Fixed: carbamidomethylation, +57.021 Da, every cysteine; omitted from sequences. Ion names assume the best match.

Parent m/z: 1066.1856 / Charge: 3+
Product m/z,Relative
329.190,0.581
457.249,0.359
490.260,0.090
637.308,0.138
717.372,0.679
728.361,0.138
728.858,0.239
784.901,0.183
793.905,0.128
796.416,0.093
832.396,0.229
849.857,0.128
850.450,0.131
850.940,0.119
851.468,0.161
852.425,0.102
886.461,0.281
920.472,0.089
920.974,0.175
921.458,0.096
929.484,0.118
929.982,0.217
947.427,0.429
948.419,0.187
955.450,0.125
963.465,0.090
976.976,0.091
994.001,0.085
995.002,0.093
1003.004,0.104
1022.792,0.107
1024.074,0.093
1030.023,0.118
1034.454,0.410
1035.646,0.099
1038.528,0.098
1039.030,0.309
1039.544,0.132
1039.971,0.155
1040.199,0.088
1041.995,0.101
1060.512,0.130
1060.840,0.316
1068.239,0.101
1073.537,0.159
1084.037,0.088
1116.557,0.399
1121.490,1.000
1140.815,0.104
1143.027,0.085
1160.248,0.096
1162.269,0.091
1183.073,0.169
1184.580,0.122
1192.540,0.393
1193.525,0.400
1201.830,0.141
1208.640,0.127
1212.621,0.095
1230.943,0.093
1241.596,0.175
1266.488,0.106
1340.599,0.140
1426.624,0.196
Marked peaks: 329.190 y3, 457.249 y4, 717.372 y6, 832.396 y7, 947.427 y8, 1034.454 y9, 1121.490 y10, 1192.540 y11, 1426.624 y13, 955.450 b8, 637.308 b11++, 793.905 b14++, 850.450 b15++, 929.484 b17++, 1003.004 b18++, 1038.528 b19++, 1183.073 b22++, 728.361 b13-H2O++, 728.858 b13-NH3++, 784.901 b14-H2O++, 920.472 b17-H2O++, 920.974 b17-NH3++, 994.001 b18-H2O++, 1030.023 b19-NH3++, 1073.537 b20-NH3++, 1116.557 b21-H2O++, 1060.512 precursor-NH3+++, 929.982 b17++ 13C, 1060.840 precursor-NH3+++ 13C
Proposed sequence: IGEHYQQVFNGLSILASFASSDDPYQGPR
Certainty: 99%
Close rivals: -
Chemical formula: C143H210N38O46 | Theoretical neutral mass: 3195.5261 Da | Bond coverage: 14 of 28 | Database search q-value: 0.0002 | Protein match: Serine/threonine-protein kinase ATR (ATR, Q13535) | Position in protein: 1083-1111 | Measured neutral mass: 3195.535 Da

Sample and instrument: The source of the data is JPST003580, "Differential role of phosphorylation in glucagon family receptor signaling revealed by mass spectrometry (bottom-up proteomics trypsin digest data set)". Taxonomy: Homo sapiens. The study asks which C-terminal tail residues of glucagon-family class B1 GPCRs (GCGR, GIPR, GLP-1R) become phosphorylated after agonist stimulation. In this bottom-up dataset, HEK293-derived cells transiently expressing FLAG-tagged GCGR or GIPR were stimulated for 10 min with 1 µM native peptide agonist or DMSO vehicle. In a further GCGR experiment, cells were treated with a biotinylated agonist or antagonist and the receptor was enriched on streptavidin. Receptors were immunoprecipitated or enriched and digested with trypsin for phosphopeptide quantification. Sample conditions: strain: FreeStyle 293-F; material: cells; treatment: biotinylated GCGR agonist; dose: 1 µM; time: 10 min. Enzyme: trypsin.